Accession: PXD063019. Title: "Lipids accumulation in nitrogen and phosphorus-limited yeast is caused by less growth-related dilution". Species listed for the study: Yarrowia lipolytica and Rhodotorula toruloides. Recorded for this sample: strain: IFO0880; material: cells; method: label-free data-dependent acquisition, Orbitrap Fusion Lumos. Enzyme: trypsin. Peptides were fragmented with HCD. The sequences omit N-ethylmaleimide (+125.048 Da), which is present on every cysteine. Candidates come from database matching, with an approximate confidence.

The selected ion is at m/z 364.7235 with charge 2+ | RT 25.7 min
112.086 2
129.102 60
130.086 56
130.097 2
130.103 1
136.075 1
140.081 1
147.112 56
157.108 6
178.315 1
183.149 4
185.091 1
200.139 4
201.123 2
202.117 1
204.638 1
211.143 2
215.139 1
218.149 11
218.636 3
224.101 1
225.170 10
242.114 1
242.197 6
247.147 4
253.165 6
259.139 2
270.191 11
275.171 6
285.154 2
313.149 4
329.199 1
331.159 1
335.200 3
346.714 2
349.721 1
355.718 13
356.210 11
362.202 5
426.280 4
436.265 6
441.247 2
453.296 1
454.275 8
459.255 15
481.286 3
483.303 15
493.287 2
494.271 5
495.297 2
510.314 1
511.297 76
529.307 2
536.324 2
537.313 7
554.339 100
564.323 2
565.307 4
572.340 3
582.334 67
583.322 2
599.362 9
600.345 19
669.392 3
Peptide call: RLPSGAK - 99%
Modified residues: none
Chemical formula: C31H57N11O9
Protein match: 60S ribosomal protein L2 (FGENESH: predicted gene_1.22, A0A061BIG9)
Protein positions: 148-154
Precursor neutral mass: 727.432 Da
Fragment annotation:
m/z 147.112: y1
m/z 218.149: y2
m/z 275.171: y3
m/z 362.202: y4
m/z 459.255: y5
m/z 572.340: y6
m/z 270.191: b2
m/z 454.275: b4
m/z 511.297: b5
m/z 582.334: b6
m/z 129.102: y1-H2O
m/z 130.086: y1-NH3
m/z 200.139: y2-H2O
m/z 201.123: y2-NH3
m/z 441.247: y5-H2O
m/z 253.165: b2-NH3
m/z 436.265: b4-H2O
m/z 218.636: b4-H2O(2+)
m/z 493.287: b5-H2O
m/z 494.271: b5-NH3
m/z 247.147: b5-H2O(2+)
m/z 564.323: b6-H2O
m/z 565.307: b6-NH3
m/z 242.197: a2
m/z 426.280: a4
m/z 483.303: a5
m/z 554.339: a6
m/z 355.718: p-H2O(2+)
m/z 356.210: p-NH3(2+)
m/z 183.149: int(LP-CO)
m/z 185.091: int(PS)
m/z 211.143: int(LP)
m/z 224.101: int(PSG-H2O)
m/z 242.114: int(PSG)
m/z 313.149: int(PSGA)
m/z 112.086: imm. R-NH3
m/z 130.103: y1-H2O+i